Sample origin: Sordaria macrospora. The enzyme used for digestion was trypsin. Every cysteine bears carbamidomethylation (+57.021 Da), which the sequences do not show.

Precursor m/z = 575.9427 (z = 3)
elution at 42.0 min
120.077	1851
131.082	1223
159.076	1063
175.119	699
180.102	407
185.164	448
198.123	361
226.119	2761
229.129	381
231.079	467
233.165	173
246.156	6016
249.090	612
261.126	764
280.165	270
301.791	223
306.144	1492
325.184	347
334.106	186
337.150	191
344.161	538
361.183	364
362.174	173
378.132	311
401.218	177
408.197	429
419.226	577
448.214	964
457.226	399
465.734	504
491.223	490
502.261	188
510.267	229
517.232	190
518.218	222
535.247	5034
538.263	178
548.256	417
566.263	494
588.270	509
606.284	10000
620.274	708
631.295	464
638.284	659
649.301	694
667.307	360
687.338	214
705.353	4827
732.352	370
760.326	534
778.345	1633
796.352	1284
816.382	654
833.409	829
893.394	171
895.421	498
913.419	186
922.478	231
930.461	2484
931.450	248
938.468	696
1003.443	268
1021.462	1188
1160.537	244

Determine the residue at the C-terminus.
Residue: arginine (R).

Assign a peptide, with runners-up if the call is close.
SAFLM[Oxidation]TEPQVASSDAR [0.99]

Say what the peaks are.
{"131.082": "a2+", "159.076": "b2+", "175.119": "y1+", "198.123": "internal PQ-CO", "226.119": "internal PQ", "229.129": "y2-NH3+", "231.079": "internal M[Oxidation]T-H2O", "246.156": "y2+", "249.090": "internal M[Oxidation]T", "261.126": "internal LM[Oxidation]", "306.144": "b3+", "325.184": "internal PQV", "344.161": "internal LM[Oxidation]T-H2O", "361.183": "y3+", "362.174": "internal LM[Oxidation]T", "378.132": "internal M[Oxidation]TE", "401.218": "b4-H2O+", "408.197": "internal FLM[Oxidation]", "419.226": "b4+", "448.214": "y4+", "457.226": "y9-NH3++", "465.734": "y9++", "502.261": "b5-CH4SO+", "517.232": "y5-H2O+", "518.218": "y5-NH3+", "535.247": "y5+", "548.256": "b5-H2O+", "566.263": "b5+", "588.270": "y6-H2O+", "606.284": "y6+", "649.301": "b6-H2O+", "667.307": "b6+", "687.338": "y7-H2O+", "705.353": "y7+", "732.352": "b7-CH4SO+", "778.345": "b7-H2O+", "796.352": "b7+", "816.382": "y8-NH3+", "833.409": "y8+", "893.394": "b8+", "930.461": "y9+", "1003.443": "b9-H2O+", "1021.462": "b9+"}

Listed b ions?
b2, b3, b4, b5, b6, b7, b8 and b9.

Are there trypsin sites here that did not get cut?
Zero.